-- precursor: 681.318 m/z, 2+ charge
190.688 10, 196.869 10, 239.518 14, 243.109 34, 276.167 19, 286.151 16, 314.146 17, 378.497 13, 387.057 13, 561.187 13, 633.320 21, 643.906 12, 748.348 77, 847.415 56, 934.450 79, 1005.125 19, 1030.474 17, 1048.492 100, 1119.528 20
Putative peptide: AGNANSVDEEVTR 99%
Mods: none; Calculated mass: 1360.6219 Da; Cleavages seen: 7 of 12; Neutral mass: 1360.621 Da; Residues whose order the peaks leave open: A1-N3, E9-V11, T12-R13
Marked peaks: 1048.492: y9 | 934.450: y8 | 748.348: y6 | 847.415: y7 | 243.109: b3 | 633.320: y5 | 1119.528: y10 | 276.167: y2 | 1030.474: y9-H2O | 314.146: b4 | 286.151: a4

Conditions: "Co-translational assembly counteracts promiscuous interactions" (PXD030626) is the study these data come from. The sample originates from Saccharomyces cerevisiae. Sample details: material: affinity pull-down eluate. The protein sample was treated with trypsin for digestion. The experiment used Orbitrap Fusion Lumos as its mass spectrometer. Fragment peaks have been charge-reduced to 1+ wherever their charge could be determined.